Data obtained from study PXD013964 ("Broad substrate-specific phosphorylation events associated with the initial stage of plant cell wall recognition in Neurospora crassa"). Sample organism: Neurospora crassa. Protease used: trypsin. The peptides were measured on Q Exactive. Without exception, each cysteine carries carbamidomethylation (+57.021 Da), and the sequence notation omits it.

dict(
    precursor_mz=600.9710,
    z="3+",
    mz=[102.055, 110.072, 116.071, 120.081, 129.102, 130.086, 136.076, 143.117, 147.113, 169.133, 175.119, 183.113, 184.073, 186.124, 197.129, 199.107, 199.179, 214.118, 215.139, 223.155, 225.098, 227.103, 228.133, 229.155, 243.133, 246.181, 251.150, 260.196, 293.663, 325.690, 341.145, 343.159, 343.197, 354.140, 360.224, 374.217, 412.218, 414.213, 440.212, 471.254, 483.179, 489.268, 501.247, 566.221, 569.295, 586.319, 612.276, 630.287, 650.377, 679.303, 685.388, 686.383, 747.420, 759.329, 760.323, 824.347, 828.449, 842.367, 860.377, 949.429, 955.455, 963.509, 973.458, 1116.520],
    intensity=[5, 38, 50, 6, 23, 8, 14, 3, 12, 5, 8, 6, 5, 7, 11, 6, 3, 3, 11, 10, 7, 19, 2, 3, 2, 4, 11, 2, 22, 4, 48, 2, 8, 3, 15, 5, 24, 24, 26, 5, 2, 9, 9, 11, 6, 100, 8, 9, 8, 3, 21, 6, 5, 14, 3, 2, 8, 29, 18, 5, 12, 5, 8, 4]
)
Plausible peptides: {"YIHSEETLE[Methyl]VPENVK": "90%"}
Modifications: methylation on E9
Theoretical neutral mass: 1799.8941 Da
Matched intensity: 78%
Bonds covered: 12 of 14
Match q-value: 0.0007
Protein match: 60S ribosomal protein L9 (NCU02744, Q7SGA6)
Protein's organism: Neurospora crassa
Observed mass: 1799.891 Da
Peak identities:
102.055	Imm-E
110.072	Imm-H
129.102	y(1)-H2O
130.086	y(1)-NH3
136.076	Imm-Y
147.113	y(1)
169.133	int(VP-CO)
186.124	int(NV-CO)
197.129	int(VP)
199.107	int(PE-CO)
214.118	int(NV)
215.139	int(TL)
223.155	int(IH-CO)
225.098	int(HS)
227.103	int(PE)
229.155	y(2)-NH3
243.133	int(E[Methyl]V)
246.181	y(2)
251.150	int(IH)
293.663	y(5)²⁺
341.145	int(PEN)
343.159	int(ENV)
343.197	y(6)²⁺
354.140	int(HSE)
360.224	y(3)
414.213	b(3)
440.212	int(VPEN)
471.254	y(4)-H2O
489.268	y(4)
501.247	b(4)
569.295	y(5)-NH3
586.319	y(5)
612.276	b(5)-H2O
630.287	b(5)
685.388	y(6)
759.329	b(6)
828.449	y(7)
842.367	b(7)-H2O
860.377	b(7)
955.455	b(8)-H2O
973.458	b(8)
1116.520	b(9)